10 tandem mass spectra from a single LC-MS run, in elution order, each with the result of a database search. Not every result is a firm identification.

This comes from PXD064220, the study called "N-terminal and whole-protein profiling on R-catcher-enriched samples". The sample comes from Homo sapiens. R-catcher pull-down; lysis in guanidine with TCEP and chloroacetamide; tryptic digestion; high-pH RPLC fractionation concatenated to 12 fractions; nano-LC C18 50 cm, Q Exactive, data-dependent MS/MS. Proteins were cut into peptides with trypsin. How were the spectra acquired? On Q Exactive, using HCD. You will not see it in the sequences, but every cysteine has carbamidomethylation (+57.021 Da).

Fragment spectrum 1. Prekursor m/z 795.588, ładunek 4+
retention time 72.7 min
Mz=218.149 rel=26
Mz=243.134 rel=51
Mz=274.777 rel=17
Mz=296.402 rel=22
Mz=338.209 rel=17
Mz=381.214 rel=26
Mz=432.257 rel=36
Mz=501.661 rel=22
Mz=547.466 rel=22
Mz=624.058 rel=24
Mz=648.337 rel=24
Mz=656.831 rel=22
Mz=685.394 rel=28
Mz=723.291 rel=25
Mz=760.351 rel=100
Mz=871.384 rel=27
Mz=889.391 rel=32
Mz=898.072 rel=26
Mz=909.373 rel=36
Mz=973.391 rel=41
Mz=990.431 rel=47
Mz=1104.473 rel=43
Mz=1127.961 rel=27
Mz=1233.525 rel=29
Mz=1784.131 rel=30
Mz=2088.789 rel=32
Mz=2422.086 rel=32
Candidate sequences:
1. ELLEEM(ox)HGEREEGCTQENTESEYYAK isolated at M+2	85%
Explained peaks: y2 at 218.149, y3 at 381.214, y6 at 760.351, y7 at 889.391, y8 at 990.431, y9 at 1104.473, y10 at 1233.525, b2 at 243.134, y7-H2O at 871.384, b3-H2O at 338.209

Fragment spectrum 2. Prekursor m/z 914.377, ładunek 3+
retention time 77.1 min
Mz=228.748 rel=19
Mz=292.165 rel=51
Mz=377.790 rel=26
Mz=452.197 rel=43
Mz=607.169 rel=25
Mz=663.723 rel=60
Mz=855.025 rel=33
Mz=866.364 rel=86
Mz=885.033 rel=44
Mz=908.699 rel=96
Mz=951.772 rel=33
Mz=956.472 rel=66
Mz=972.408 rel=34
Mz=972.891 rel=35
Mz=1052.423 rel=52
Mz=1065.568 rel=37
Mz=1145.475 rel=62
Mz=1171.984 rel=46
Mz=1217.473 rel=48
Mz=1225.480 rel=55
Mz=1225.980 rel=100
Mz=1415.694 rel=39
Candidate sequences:
1. YKCSVCPDYDLCSVCEGKGLHR with a calcium ion in place of two protons (+37.947 Da) (unlocalised)	40%
Explained peaks: y8 at 956.472, y12 at 1415.694, y14++ at 866.364, y16++ at 972.408, y17++ at 1052.423, y19++ at 1145.475, y20++ at 1225.480, b2 at 292.165, b3 at 452.197, b10++ at 663.723, p-NH3+++ at 908.699, y20++ iso1 at 1225.980

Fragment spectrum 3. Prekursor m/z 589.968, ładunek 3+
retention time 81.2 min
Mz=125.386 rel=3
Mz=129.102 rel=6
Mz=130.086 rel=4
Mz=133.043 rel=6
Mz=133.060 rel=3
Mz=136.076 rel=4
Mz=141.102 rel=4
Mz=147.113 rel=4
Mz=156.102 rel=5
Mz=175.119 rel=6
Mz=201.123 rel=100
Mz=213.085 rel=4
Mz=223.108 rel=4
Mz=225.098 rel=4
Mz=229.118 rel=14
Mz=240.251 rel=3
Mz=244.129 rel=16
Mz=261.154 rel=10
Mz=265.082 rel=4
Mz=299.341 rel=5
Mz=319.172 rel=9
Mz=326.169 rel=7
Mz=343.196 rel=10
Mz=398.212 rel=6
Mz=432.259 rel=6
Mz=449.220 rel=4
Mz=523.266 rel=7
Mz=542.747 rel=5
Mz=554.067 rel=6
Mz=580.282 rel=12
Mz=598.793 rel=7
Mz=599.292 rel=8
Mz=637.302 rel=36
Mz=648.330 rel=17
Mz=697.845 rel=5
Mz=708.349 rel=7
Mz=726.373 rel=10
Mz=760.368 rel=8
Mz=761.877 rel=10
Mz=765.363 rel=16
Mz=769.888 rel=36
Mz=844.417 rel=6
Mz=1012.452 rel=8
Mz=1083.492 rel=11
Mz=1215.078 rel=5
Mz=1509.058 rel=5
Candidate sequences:
1. N(deam)ISGVVLADHSGAFHNK isolated at M+1	90%
Explained peaks: y1 at 147.113, y2 at 261.154, y3 at 398.212, y7 at 760.368, y8++ at 449.220, y9 at 1012.452, y10 at 1083.492, y11++ at 598.793, y12++ at 648.330, y14++ at 726.373, y15++ at 769.888, b2 at 229.118, y1-H2O at 129.102, y1-NH3 at 130.086, y2-NH3 at 244.129, y5-NH3 at 599.292, a2 at 201.123, internal HS at 225.098, internal SGVV at 343.196

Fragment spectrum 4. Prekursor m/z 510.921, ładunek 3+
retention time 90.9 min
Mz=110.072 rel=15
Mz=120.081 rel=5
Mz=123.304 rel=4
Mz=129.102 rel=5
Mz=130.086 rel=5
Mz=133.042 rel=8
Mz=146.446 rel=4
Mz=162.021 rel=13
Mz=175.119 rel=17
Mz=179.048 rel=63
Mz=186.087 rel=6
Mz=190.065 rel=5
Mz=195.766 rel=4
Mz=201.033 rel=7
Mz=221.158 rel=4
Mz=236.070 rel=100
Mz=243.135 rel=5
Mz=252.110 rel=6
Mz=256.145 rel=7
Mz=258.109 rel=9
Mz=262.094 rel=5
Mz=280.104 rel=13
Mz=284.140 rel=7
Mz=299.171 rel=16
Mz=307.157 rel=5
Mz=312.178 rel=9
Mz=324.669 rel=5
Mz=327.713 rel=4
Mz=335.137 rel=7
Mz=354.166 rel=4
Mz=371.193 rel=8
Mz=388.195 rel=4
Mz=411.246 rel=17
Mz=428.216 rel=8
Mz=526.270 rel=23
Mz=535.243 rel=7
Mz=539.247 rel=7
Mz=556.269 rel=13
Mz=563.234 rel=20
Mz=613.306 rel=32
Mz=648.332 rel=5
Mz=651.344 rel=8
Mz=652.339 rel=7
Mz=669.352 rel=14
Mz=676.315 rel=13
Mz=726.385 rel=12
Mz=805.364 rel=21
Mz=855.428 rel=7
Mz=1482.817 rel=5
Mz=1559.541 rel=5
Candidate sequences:
1. (fo)-NHPWLELSDVHR	85%
Explained peaks: y1 at 175.119, y2 at 312.178, y3 at 411.246, y4 at 526.270, y5 at 613.306, y5++ at 307.157, y6 at 726.385, y7 at 855.428, y7++ at 428.216, b2 at 280.104, b4 at 563.234, b5 at 676.315, b6 at 805.364, b2-H2O at 262.094, a2 at 252.110, a4 at 535.243, imm. H at 110.072

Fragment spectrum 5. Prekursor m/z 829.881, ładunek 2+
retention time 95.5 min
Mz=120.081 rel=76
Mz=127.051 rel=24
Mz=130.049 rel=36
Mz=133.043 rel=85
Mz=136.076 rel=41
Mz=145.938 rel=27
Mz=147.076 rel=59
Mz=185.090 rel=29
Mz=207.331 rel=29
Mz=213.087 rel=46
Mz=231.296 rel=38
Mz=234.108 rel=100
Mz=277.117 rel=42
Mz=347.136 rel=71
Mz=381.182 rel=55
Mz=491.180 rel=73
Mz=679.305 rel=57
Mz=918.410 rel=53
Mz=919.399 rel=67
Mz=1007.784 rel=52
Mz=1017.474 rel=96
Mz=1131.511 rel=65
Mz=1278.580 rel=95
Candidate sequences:
1. FRQDGNEAVGGFFSQ	90%
Explained peaks: y1 at 147.076, y2 at 234.108, y3 at 381.182, b8 at 918.410, b9 at 1017.474, b11 at 1131.511, b12 at 1278.580, y1-NH3 at 130.049, imm. F at 120.081

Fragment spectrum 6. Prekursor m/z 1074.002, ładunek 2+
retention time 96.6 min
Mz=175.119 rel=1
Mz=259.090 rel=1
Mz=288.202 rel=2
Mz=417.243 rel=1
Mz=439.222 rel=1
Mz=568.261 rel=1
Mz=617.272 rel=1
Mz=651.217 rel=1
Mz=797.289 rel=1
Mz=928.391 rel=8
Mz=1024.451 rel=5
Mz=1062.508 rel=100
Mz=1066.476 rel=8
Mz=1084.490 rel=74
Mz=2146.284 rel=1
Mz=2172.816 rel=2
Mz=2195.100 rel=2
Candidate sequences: unassigned

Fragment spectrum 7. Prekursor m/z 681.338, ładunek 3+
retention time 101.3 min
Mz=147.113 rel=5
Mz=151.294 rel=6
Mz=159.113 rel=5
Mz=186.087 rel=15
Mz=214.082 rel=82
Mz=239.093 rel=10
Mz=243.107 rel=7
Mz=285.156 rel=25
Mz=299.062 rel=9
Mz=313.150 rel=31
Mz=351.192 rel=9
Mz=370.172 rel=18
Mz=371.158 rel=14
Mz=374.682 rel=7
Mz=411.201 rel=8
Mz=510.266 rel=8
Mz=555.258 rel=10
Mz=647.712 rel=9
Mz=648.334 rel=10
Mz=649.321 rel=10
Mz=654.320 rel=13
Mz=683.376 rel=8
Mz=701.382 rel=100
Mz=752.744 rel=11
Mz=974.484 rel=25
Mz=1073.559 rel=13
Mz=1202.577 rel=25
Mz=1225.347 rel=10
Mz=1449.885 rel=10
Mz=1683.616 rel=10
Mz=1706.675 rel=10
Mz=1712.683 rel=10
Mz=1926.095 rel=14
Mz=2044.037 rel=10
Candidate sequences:
1. (fo)-GQVGGQVSVEVDSAPGTDLAK	85%
Explained peaks: y1 at 147.113, y7 at 701.382, y7++ at 351.192, y10 at 974.484, y11 at 1073.559, y12 at 1202.577, b2 at 214.082, b3 at 313.150, b4 at 370.172, b6 at 555.258, b7 at 654.320, y7-H2O at 683.376, a2 at 186.087, a3 at 285.156, internal GGQ at 243.107, internal DSAP at 371.158

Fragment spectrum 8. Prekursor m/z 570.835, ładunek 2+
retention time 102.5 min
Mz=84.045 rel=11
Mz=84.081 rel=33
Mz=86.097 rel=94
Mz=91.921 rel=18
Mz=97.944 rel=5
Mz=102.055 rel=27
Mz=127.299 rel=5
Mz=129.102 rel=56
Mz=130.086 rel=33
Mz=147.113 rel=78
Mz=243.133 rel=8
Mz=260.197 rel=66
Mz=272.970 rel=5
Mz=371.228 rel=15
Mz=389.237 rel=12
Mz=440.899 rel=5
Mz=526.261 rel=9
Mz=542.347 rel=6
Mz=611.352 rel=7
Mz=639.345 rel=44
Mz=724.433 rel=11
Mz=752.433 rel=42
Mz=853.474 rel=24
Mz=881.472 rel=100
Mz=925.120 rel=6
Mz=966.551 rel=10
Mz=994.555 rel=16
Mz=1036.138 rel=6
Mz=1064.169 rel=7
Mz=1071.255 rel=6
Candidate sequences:
1. KAVPQS(fo)LELK	30%
Explained peaks: y1 at 147.113, y2 at 260.197, y3 at 389.237, b6 at 639.345, b7 at 752.433, b8 at 881.472, b9 at 994.555, y1-H2O at 129.102, y1-NH3 at 130.086, y3-H2O at 371.228, a6 at 611.352, a7 at 724.433, a8 at 853.474, internal LE at 243.133, imm. E-H2O at 84.045, imm. K-NH3 at 84.081, imm. L/I at 86.097, imm. E at 102.055

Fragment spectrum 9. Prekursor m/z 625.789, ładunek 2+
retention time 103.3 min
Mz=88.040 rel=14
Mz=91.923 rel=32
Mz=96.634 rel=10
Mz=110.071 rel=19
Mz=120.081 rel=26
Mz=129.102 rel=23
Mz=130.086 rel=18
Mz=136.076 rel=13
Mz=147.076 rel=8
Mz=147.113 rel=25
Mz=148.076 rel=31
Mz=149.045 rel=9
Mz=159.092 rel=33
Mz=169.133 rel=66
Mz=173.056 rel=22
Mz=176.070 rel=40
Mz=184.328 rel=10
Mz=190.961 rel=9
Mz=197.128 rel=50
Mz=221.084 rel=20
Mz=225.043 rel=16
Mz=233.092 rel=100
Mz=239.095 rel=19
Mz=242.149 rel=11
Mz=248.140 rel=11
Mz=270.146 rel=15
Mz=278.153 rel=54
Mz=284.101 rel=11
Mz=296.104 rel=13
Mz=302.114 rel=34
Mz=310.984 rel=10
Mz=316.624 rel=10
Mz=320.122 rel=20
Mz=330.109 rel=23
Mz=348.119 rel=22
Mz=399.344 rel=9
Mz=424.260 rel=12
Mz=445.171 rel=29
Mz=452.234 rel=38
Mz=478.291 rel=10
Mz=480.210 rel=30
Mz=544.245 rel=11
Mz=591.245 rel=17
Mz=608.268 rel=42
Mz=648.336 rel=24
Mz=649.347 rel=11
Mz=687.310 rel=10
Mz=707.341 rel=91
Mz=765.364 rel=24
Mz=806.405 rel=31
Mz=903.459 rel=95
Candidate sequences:
1. (fo)-FGDPVVQSDMK	90%
Explained peaks: y1 at 147.113, y2 at 278.153, y4 at 480.210, y5 at 608.268, y6 at 707.341, y7 at 806.405, y8 at 903.459, y8++ at 452.234, b1 at 176.070, b2 at 233.092, b3 at 348.119, b4 at 445.171, b5 at 544.245, y1-H2O at 129.102, y1-NH3 at 130.086, y5-NH3 at 591.245, b3-H2O at 330.109, a1 at 148.076, a3 at 320.122, internal PV-CO at 169.133, internal GD at 173.056, internal PV at 197.128, imm. D at 88.040, imm. F at 120.081

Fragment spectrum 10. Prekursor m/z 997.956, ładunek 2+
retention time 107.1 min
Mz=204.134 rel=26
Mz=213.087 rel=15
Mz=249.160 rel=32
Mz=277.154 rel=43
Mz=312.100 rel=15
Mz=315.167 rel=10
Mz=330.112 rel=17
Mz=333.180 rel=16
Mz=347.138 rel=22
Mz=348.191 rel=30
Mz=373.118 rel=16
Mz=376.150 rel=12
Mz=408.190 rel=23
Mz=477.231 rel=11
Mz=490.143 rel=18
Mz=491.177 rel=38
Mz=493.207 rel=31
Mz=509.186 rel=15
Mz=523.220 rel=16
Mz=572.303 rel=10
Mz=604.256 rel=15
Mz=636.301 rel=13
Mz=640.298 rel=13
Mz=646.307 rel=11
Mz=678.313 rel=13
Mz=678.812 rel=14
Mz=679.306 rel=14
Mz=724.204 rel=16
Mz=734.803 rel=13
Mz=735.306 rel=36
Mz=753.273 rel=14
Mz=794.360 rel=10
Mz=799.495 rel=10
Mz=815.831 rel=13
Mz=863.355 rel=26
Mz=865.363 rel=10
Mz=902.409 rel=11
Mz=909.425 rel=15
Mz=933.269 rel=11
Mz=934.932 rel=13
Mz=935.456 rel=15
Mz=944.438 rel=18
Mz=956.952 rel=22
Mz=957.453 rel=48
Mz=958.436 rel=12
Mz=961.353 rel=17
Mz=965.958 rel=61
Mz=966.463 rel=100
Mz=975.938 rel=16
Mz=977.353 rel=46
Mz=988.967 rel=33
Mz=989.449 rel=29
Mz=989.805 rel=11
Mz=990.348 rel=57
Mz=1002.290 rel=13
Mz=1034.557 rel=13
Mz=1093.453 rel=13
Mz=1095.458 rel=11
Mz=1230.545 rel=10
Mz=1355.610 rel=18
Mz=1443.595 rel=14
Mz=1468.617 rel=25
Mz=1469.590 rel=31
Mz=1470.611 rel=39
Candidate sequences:
1. LYAYEPADTALLLDNM(ox)K and a calcium ion in place of two protons (+37.947 Da), position not fixed by the fragments	40%
Explained peaks: y3 at 408.190, y4 at 523.220, y5 at 636.301, y9 at 1034.557, y12 at 1355.610, y12++ at 678.313, b2 at 277.154, b3 at 348.191, b5 at 640.298, b8 at 961.353, y5-CH4SO at 572.303, a2 at 249.160, p-CH4SO++ at 965.958, p-H2O++ at 988.967, p-NH3++ at 989.449, y12++ iso1 at 678.812, p-CH4SO++ iso1 at 966.463